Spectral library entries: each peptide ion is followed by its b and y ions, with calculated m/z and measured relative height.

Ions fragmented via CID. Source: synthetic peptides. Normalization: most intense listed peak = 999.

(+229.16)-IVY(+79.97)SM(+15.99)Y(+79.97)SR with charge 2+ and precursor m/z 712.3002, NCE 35
262.151=240 [y2+], 343.254=999 [b1+], 442.323=699 [b2+], 505.181=270 [y3+], 541.177=70 [y7++], 652.216=110 [y4+], 685.352=829 [b3+], 739.248=440 [y5+]
772.384=200 [b4+], 919.420=300 [b5+], 982.278=549 [y6+], 1081.346=949 [y7+], 1162.449=220 [b6+], 1249.481=170 [b7+]

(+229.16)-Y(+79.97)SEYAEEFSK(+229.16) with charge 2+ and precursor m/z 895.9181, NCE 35
376.276=430 [y1+], 463.308=480 [y2+], 473.200=480 [b1+], 551.785=20 [y7++], 560.232=140 [b2+], 610.376=999 [y3+], 616.306=20 [y8++], 659.822=10 [y9++]
689.274=639 [b3+], 739.419=909 [y4+], 852.338=949 [b4+], 868.461=769 [y5+], 923.375=629 [b5+], 939.498=789 [y6+], 1052.417=869 [b6+], 1102.562=729 [y7+]
1181.460=809 [b7+], 1231.604=150 [y8+], 1318.636=480 [y9+], 1328.529=440 [b8+], 1415.561=140 [b9+]

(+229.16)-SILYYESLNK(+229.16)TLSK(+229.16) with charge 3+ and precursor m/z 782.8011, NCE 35
317.202=214 [b1+], 376.276=285 [y1+], 430.286=342 [b2+], 463.308=414 [y2+], 517.852=185 [y5++], 543.370=414 [b3+], 574.874=342 [y6++], 576.392=314 [y3+]
631.416=185 [y7++], 674.932=999 [y8++], 677.440=500 [y4+], 706.434=428 [b4+], 739.453=314 [y9++], 820.985=328 [y10++], 835.482=628 [b10++], 869.497=285 [b5+]
886.006=442 [b11++], 902.516=828 [y11++], 942.548=214 [b12++], 959.059=999 [y12++], 986.064=300 [b13++], 998.540=457 [b6+], 1015.601=542 [y13++], 1034.697=100 [y5+]
1085.572=414 [b7+], 1148.740=143 [y6+], 1198.656=29 [b8+], 1312.699=100 [b9+], 1348.856=57 [y8+], 1477.899=14 [y9+], 1640.962=14 [y10+]

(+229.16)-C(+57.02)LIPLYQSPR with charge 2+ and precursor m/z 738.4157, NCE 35
272.172=10 [y2+], 359.204=20 [y3+], 390.201=250 [b1+], 487.262=20 [y4+], 503.285=450 [b2+], 616.369=649 [b3+], 650.326=50 [y5+], 713.422=20 [b4+]
763.410=20 [y6+], 826.506=110 [b5+], 860.462=999 [y7+], 973.547=220 [y8+], 989.569=70 [b6+], 1086.631=190 [y9+], 1117.628=60 [b7+], 1204.660=60 [b8+]
1301.713=20 [b9+]

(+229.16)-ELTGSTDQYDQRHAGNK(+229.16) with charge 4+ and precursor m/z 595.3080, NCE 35
245.663=20 [y2++], 309.692=40 [y4++], 347.203=190 [y7+++], 359.213=80 [b1+], 376.276=90 [y1+], 378.222=80 [y5++], 385.546=30 [y8+++], 439.900=90 [y9+++]
456.272=120 [y6++], 472.297=140 [b2+], 482.586=470 [y10+++], 490.319=130 [y2+], 520.302=759 [y7++], 547.340=470 [y3+], 554.611=220 [y12+++], 573.345=240 [b3+]
577.815=899 [y8++], 583.622=100 [y13+++], 587.618=70 [b13+++], 602.629=40 [y14+++], 611.297=190 [b14+++], 618.377=180 [y4+], 630.366=440 [b4+], 636.312=30 [y15+++]
659.347=999 [y9++], 668.319=150 [b16+++], 717.398=300 [b5+], 723.376=410 [y10++], 755.436=40 [y5+], 780.889=400 [y11++], 812.394=210 [b12++], 818.446=140 [b6+]
831.413=90 [y12++], 874.929=10 [y13++], 880.924=270 [b13++], 903.440=30 [y14++], 916.442=30 [b14++], 933.473=360 [b7+], 1061.531=90 [b8+], 1339.621=40 [b10+]

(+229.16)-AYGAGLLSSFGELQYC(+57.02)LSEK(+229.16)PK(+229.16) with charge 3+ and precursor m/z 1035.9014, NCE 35
301.207=50 [b1+], 376.276=90 [y1+], 415.797=180 [y3++], 464.271=110 [b2+], 473.328=539 [y2+], 480.318=20 [y4++], 521.292=90 [b3+], 523.834=60 [y5++]
580.376=50 [y6++], 592.329=150 [b4+], 649.351=200 [b5+], 660.391=120 [y7++], 741.923=120 [y8++], 762.435=380 [b6+], 805.952=160 [y9++], 830.586=130 [y3+]
862.495=310 [y10++], 875.519=999 [b7+], 927.016=80 [y11++], 955.526=110 [y12++], 959.629=100 [y4+], 962.551=190 [b8+], 1046.661=240 [y5+], 1049.583=50 [b9+]
1072.577=70 [y14++], 1116.093=330 [y15++], 1159.745=110 [y6+], 1172.635=200 [y16++], 1196.651=60 [b10+], 1229.177=60 [y17++], 1253.673=30 [b11+], 1257.688=220 [y18++]
1293.206=70 [y19++], 1317.188=689 [b20++], 1319.776=250 [y7+], 1321.717=240 [y20++], 1365.714=60 [b21++], 1382.715=230 [b12+], 1403.249=190 [y21++], 1482.839=230 [y8+]
1495.799=110 [b13+], 1610.898=80 [y9+], 1623.858=90 [b14+], 1723.982=50 [y10+], 1786.921=50 [b15+], 1910.046=30 [y12+]